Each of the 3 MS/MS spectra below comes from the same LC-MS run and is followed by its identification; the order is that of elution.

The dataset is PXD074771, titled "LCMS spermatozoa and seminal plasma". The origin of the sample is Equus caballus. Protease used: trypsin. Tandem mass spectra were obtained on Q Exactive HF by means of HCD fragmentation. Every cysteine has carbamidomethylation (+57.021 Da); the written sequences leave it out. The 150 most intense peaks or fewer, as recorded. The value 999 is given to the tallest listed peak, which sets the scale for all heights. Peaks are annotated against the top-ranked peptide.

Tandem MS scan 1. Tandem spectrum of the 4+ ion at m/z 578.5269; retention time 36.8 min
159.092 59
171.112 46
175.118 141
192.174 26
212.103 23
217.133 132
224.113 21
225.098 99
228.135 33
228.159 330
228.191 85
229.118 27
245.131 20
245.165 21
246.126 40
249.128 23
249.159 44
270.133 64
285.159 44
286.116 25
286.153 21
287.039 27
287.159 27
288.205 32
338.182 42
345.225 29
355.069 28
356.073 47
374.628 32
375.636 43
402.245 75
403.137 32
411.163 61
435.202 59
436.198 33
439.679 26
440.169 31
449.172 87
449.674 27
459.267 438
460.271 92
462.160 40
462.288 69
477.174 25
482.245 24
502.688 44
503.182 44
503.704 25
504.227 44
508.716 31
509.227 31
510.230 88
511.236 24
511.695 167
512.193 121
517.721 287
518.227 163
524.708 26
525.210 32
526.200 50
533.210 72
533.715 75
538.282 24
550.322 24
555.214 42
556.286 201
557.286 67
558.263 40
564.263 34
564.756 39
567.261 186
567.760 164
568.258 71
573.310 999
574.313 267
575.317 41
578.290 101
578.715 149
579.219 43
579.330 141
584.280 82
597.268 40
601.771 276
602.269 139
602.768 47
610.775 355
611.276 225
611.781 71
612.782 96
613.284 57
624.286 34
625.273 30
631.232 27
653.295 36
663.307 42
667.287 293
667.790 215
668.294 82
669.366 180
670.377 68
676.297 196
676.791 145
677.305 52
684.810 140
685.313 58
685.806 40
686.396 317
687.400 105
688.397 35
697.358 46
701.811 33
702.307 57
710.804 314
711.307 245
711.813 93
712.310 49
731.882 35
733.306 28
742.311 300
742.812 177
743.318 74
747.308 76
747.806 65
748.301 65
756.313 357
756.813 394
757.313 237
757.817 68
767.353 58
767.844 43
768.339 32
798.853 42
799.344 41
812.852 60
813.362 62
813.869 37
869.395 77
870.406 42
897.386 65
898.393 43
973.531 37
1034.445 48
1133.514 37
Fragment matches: 175.12 is y(1) +R | 288.21 is y(2) +I | 345.23 is y(3) +G | 402.25 is y(4) +G | 459.27 is y(5) +G | 573.31 is y(6) +N | 287.16 is y(6)++ | 686.40 is y(7) +L | 225.10 is b(2) +HS | 411.16 is b(4) +DA | 510.23 is b(5) +V | 597.27 is b(6) +S | 897.39 is b(8) +WN | 1034.45 is b(9) +H | 517.72 is b(9)++ | 1133.51 is b(10) +V | 567.26 is b(10)++ | 610.78 is b(11)++ +S | 676.30 is b(12)++ +M | 756.31 is b(13)++ +C | 812.85 is b(14)++ +I | 869.40 is b(15)++ +L | 556.29 is y(6)-NH3 | 669.37 is y(7)-NH3 | 508.72 is b(9)-H2O++ | 601.77 is b(11)-H2O++ | 667.29 is b(12)-H2O++ | 747.31 is b(13)-H2O++ | 171.11 is AV internal | 228.14 is LN internal | 285.16 is LNG internal | 286.12 is NGGG internal | 159.09 is imm(W) | 460.27 is y(5) 13C | 511.24 is b(5) 13C | 518.23 is b(9)++ 13C | 557.29 is y(6)-NH3 13C | 567.76 is b(10)++ 13C | 568.26 is b(10)++ 13C2 | 574.31 is y(6) 13C | 575.32 is y(6) 13C2 | 602.27 is b(11)-H2O++ 13C | 602.77 is b(11)-H2O++ 13C2 | 611.28 is b(11)++ 13C | 611.78 is b(11)++ 13C2 | 667.79 is b(12)-H2O++ 13C | 668.29 is b(12)-H2O++ 13C2 | 687.40 is y(7) 13C | 747.81 is b(13)-H2O++ 13C | 748.30 is b(13)-H2O++ 13C2 | 756.81 is b(13)++ 13C | 757.31 is b(13)++ 13C2 | 757.82 is b(13)++ 13C3 | 898.39 is b(8) 13C
Call: HSDAVSWNHVSMCILNGGGIR as its M+1 isotope, very strong, 99%
Theoretical neutral mass: 2309.0794 Da
Intensity explained: 58%
Stretches of unproven order: H1-S2, D3-A4, W7-N8

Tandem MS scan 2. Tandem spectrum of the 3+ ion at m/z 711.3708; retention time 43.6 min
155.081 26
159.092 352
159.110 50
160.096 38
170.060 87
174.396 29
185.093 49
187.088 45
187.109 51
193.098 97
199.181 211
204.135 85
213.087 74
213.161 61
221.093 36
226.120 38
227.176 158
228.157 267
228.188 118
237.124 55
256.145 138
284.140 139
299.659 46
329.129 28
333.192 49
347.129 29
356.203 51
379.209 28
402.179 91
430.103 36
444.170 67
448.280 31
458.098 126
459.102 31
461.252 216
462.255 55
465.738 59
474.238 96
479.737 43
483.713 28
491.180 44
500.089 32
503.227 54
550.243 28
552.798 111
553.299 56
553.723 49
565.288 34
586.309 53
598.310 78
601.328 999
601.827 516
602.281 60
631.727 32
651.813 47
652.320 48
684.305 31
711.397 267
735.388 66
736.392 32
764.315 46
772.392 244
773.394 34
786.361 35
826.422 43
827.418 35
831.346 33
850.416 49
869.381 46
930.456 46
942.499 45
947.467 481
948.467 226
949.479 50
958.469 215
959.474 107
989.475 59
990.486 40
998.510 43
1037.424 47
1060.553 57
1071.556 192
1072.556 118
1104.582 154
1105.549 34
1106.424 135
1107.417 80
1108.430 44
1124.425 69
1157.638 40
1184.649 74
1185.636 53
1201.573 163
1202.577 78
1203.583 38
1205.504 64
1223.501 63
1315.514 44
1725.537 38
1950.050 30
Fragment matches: 448.28 is y(4) | 735.39 is y(7) +TAD | 850.42 is y(8) +D | 947.47 is y(9) +P | 474.24 is y(9)++ | 1060.55 is y(10) +I | 586.31 is b(5) | 772.39 is b(6) +W | 958.47 is b(7) +W | 479.74 is b(7)++ | 1071.56 is b(8) +L | 1184.65 is b(9) +I | 930.46 is y(9)-NH3 | 159.09 is imm(W) | 160.10 is imm(W) 13C | 736.39 is y(7) 13C | 773.39 is b(6) 13C | 948.47 is y(9) 13C | 959.47 is b(7) 13C | 1072.56 is b(8) 13C
Call: RNPAFWWLIPDTADTTVK as its M+1 isotope, strong, 90%
Theoretical neutral mass: 2130.0898 Da
Intensity explained: 27%
Taxon: Equus caballus
Stretches of unproven order: R1-F5, T12-D14, T15-K18

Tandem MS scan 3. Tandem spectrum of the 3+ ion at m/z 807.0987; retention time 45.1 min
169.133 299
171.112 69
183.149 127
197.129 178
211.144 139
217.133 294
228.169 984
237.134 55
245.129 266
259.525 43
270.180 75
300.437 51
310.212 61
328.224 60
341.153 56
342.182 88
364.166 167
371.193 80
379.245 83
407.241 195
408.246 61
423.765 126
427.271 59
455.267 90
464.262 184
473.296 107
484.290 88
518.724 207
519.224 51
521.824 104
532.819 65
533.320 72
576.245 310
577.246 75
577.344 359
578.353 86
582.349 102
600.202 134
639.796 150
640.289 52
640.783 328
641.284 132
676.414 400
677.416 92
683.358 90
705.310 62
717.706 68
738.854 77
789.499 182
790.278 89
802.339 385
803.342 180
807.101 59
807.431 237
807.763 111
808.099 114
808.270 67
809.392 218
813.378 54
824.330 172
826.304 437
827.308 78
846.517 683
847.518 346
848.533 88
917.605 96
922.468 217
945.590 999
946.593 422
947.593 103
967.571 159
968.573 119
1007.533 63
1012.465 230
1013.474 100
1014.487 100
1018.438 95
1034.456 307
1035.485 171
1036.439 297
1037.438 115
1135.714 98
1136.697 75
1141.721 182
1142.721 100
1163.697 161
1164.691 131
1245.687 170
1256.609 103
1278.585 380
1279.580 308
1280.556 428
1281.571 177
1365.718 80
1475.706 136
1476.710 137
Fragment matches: 364.17 is y(3) +GCK | 576.25 is y(5) +PD | 824.33 is y(7) +PE[Cation:Na] | 1034.46 is y(9) +PI | 1278.59 is y(11) +PF | 639.80 is y(11)++ | 171.11 is b(2) +AV | 270.18 is b(3) +V | 407.24 is b(4) +H | 464.26 is b(5) +G | 577.34 is b(6) +I | 676.41 is b(7) +V | 789.50 is b(8) +L | 846.52 is b(9) +G | 423.77 is b(9)++ | 945.59 is b(10) +V | 473.30 is b(10)++ | 521.82 is b(11)++ +P | 1141.72 is b(12) +V | 379.25 is a(4) | 807.10 is precursor+++ | 342.18 is PFP internal | 455.27 is PFPI internal | 408.25 is b(4) 13C | 577.25 is y(5) 13C | 578.35 is b(6) 13C | 677.42 is b(7) 13C | 847.52 is b(9) 13C | 946.59 is b(10) 13C | 947.59 is b(10) 13C2 | 1142.72 is b(12) 13C | 1279.58 is y(11) 13C
Call: AVVHGIVLGVPVPFPIPEPDGCK, carrying a sodium ion in place of a proton (+21.982 Da) at an undetermined site, strong, 90%
Taxon: Equus caballus